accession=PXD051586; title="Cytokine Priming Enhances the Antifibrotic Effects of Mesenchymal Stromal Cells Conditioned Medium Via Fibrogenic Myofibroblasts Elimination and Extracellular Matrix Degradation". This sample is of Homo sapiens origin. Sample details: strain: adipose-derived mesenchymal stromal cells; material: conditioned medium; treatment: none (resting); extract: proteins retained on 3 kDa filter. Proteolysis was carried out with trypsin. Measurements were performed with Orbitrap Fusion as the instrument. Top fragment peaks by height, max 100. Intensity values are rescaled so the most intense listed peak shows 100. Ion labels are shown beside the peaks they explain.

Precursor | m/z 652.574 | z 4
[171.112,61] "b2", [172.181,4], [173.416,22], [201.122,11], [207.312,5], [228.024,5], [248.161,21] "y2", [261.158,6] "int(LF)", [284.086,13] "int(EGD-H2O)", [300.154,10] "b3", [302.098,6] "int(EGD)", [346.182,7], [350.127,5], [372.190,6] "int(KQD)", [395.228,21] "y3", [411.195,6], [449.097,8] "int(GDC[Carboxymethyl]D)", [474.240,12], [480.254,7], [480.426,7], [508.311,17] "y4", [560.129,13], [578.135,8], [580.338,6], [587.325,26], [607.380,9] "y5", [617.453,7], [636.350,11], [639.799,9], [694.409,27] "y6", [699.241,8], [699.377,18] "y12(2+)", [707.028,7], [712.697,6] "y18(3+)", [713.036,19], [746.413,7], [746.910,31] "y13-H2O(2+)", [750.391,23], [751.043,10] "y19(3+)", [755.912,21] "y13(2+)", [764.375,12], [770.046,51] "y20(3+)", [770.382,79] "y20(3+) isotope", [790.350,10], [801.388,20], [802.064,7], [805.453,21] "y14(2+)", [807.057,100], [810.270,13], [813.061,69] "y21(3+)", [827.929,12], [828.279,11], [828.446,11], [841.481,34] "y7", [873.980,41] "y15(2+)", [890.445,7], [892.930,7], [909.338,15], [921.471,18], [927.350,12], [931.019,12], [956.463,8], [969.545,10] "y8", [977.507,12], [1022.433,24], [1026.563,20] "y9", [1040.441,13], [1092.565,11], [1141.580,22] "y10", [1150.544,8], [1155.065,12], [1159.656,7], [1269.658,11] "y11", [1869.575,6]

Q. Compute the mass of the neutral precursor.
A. 2606.267 Da, where the mass equals 4 times (m/z − 1.00728).

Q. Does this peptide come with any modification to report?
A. Yes, modified as follows: carboxymethylation on C6.

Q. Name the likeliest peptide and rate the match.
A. {"AVEGDC[Carboxymethyl]DIHVLKQDGQFSVLFTK": 0.99}

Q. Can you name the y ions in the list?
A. y2, y3, y4, y5, y6, y7, y8, y9, y10, y11, y12, y13, y14, y15, y18, y19, y20 and y21.